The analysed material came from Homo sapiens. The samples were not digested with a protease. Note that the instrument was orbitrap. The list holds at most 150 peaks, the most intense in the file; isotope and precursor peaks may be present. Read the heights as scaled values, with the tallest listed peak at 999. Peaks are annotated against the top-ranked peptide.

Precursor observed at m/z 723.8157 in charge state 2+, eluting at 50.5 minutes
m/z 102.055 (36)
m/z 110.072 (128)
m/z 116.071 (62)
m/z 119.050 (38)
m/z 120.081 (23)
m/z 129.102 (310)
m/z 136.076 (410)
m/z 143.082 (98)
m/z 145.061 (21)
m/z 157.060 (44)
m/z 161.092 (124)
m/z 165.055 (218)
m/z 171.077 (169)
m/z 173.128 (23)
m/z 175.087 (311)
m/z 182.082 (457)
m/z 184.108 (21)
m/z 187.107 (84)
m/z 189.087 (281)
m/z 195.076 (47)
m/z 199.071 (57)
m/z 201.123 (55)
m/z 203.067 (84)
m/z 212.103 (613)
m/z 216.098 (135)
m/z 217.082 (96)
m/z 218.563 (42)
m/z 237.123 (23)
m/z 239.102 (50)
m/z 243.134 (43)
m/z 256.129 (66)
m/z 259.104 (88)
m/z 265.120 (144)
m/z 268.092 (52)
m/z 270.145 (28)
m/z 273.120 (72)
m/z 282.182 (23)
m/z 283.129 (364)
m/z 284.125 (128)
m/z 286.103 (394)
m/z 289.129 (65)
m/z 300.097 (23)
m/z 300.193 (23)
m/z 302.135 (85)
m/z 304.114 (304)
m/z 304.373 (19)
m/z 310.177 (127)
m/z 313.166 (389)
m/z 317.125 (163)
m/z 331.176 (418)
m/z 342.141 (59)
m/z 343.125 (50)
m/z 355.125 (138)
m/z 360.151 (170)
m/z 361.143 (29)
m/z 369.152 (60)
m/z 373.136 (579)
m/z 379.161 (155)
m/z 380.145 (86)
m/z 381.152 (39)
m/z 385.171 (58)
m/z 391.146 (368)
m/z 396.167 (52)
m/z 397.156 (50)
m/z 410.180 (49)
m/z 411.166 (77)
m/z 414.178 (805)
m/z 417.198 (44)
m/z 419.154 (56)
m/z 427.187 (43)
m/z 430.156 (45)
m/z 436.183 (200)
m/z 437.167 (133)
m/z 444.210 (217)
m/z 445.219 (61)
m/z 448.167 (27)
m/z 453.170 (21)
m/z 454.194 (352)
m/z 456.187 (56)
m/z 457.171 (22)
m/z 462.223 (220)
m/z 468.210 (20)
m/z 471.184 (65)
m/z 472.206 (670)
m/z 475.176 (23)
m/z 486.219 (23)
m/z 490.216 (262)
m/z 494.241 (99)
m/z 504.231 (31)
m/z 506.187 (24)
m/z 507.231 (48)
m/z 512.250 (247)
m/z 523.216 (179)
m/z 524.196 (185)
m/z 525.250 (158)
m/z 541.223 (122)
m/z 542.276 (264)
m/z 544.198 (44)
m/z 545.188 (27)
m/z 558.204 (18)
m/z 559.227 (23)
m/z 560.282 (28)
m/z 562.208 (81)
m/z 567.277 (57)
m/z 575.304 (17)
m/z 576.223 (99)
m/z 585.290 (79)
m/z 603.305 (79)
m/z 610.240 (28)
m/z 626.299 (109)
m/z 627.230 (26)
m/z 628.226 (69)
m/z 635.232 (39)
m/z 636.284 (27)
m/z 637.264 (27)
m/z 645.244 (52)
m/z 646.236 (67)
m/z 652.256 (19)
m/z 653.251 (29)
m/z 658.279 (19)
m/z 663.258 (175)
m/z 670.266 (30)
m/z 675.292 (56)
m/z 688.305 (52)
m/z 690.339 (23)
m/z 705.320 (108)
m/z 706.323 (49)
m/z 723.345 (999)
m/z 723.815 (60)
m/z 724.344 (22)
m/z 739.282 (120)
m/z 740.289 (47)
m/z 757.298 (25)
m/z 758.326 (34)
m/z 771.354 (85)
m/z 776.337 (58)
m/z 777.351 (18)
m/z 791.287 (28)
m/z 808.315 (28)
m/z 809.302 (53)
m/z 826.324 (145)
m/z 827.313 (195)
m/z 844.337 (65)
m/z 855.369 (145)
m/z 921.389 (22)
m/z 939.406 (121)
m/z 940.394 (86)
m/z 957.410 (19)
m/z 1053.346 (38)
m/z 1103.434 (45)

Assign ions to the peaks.
ion	m/z
y1 +Y	182.082
y2 +T	283.129
y4 +GN	454.194
y5 +S	541.223
y6 +E	670.266
y7 +S	757.298
y8 +S	844.337
y9 +I	957.410
b2 +ST	189.087
b3 +D	304.114
b4 +S	391.146
b5 +V	490.216
b6 +I	603.305
b7 +S	690.339
y2-H2O	265.120
y3-H2O	379.161
y3-NH3	380.145
y4-H2O	436.183
y4-NH3	437.167
y5-H2O	523.216
y5-NH3	524.196
y6-H2O	652.256
y7-H2O	739.282
y8-H2O	826.324
y8-NH3	827.313
y9-H2O	939.406
y9-NH3	940.394
b2-H2O	171.077
b3-H2O	286.103
b4-H2O	373.136
b5-H2O	472.206
b6-H2O	585.290
a2	161.092
a5	462.223
a6	575.304
p(2+)	723.815
internal SG	145.061
internal IS-CO	173.128
internal SV	187.107
internal TD-H2O	199.071
internal IS	201.123
internal DS	203.067
internal NT	216.098
internal TD	217.082
internal SGN	259.104
internal GNT	273.120
internal SVI-H2O	282.182
internal DSV-H2O	284.125
internal SVI	300.193
internal DSV	302.135
internal SGNT	360.151
internal ISSE	417.198
imm. E	102.055
imm. Y	136.076
y3-NH3 isotope	381.152
y7-H2O isotope	740.289

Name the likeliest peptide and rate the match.
STDSVISSESGNTY, 99%

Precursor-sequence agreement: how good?
Calculated m/z: 723.8152; error: +0.7 ppm.